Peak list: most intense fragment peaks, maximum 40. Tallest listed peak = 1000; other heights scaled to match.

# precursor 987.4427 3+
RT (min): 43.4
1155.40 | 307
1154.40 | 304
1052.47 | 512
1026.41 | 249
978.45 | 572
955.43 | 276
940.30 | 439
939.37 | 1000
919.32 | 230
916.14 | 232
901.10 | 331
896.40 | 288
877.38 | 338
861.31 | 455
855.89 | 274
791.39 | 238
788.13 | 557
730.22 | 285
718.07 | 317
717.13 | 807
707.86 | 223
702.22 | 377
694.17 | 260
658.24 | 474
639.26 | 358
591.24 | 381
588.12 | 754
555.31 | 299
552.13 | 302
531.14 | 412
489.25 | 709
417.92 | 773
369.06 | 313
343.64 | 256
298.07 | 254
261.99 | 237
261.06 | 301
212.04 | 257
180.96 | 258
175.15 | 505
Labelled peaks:
y1: 175.15
y4: 531.14
y7: 877.38
y8: 978.45
b3: 417.92
b5: 588.12
b7: 788.13
b8: 901.10
y6 or b6: 717.13
Top hit: (ac)-MEDAVEALFISTSSEDNTTC(cam)SVQDLR
Confidence in the match: very likely
PTMs: acetylation on the N-terminus and carbamidomethylation on C20
Elemental formula: C121H194N32O50S2
Mass error: -0.0 ppm
Explained intensity: 32%
Backbone bonds with an ion: 8 of 25
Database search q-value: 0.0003

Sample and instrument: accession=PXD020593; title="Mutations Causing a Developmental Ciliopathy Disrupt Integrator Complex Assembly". Organisms in this study: Drosophila melanogaster and Homo sapiens. Proteolytic enzyme: trypsin. Note that the instrument was Orbitrap Fusion. Fragment tolerance: 0.5 m/z.